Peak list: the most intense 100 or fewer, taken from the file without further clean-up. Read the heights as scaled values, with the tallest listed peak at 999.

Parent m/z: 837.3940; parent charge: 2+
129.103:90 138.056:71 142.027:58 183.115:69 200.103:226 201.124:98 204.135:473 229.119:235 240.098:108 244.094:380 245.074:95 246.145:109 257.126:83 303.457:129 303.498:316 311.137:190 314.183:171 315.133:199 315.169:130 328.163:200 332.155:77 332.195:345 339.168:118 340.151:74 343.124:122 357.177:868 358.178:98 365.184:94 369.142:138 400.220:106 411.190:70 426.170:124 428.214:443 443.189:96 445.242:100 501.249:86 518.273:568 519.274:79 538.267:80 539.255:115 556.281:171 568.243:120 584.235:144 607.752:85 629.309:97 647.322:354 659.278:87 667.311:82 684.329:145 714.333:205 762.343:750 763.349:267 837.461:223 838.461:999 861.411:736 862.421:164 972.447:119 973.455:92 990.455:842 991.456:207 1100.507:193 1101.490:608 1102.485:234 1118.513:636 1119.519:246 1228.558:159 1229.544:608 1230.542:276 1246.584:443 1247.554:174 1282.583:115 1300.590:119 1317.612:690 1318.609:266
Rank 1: LDQAQQEVDEWQGK [confident]
PTMs: none; Molecular formula: C71H108N20O27; Calculated monoisotopic mass: 1672.7693 Da; Error: +2.5 ppm; Source protein: RE32163p (Snx1, Q8MS29); Residues: 382-395; Observed mass: 1672.773 Da; Residues whose order the peaks leave open: L1-D2, G13-K14
Fragment annotation: b3 at 357.177; y8 at 990.455; y6 at 762.343; y7 at 861.411; y11 at 1317.612; y9 at 1118.513; y9-NH3 at 1101.490; y10-NH3 at 1229.544; y4 at 518.273; y2 at 204.135; y10 at 1246.584; b4 at 428.214; internal DQ at 244.094; y5 at 647.322; y3 at 332.195; y10-NH3 iso1 at 1230.542; y6 iso1 at 763.349; y11 iso1 at 1318.609; y9 iso1 at 1119.519; b2 at 229.119; y9-NH3 iso1 at 1102.485; internal QA at 200.103; y8 iso1 at 991.456; y12-H2O²⁺ at 714.333; internal QAQ at 328.163; internal DQA at 315.133; y9-H2O at 1100.507; y3-H2O at 314.183; y7 iso1 at 862.421; y10-H2O at 1228.558; b6 at 684.329; y3-NH3 at 315.169; y8-H2O at 972.447; y11-NH3 at 1300.590; b3-H2O at 339.168; a4 at 400.220; a2 at 201.124; b3 iso1 at 358.178; y5-H2O at 629.309; internal DQAQ at 443.189; y8-H2O iso1 at 973.455; y1-H2O at 129.103; y4-NH3 at 501.249; internal QQ at 257.126; b6-NH3 at 667.311; b5-H2O at 538.267; y4 iso1 at 519.274; b3-NH3 at 340.151; b4-NH3 at 411.190

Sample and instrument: Sample: Drosophila melanogaster. Digestion of the proteins employed trypsin. The measurements used Q Exactive HF as the mass spectrometer and HCD for fragmentation.